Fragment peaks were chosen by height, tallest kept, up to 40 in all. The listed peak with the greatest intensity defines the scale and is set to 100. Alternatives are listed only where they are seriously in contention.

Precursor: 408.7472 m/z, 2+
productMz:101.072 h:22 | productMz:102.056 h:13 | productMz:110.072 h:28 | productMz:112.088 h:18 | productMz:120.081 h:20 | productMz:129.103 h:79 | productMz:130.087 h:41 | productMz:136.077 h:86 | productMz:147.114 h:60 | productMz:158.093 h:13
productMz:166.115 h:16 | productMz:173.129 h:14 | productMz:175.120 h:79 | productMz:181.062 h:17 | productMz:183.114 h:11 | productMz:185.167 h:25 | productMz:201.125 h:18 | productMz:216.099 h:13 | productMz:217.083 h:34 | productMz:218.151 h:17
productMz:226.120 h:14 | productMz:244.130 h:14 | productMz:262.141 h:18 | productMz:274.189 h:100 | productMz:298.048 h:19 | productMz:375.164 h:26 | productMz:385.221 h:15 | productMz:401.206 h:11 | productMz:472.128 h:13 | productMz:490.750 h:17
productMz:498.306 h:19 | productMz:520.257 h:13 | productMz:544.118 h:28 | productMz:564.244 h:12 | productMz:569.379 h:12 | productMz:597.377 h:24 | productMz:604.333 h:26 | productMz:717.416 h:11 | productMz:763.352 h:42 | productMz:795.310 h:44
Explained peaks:
| m/z | ion |
|---|---|
| 147.114 | y1+ +K |
| 262.141 | y2+ +D |
| 604.333 | y5+ +DKV |
| 717.416 | y6+ +I |
| 129.103 | y1-H2O+ |
| 130.087 | y1-NH3+ |
| 244.130 | y2-H2O+ |
| 185.167 | a2+ |
Top candidate: VIDKVDK, strong
Formula: C36H65N9O12 | Calculated mass: 815.4753 Da | Precursor mass error: +5.6 ppm | Intensity explained: 25% | Residues whose order the peaks leave open: D3-V5

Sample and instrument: The sample analysed here came from Candida albicans. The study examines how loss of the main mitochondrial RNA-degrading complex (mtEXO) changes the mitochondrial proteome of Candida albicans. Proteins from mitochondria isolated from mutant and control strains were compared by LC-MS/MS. Experimental condition: material: isolated mitochondria; extract: FASP trypsin digest. Digestion was done with trypsin. The instrument was LTQ Orbitrap Elite, and the fragmentation method was HCD.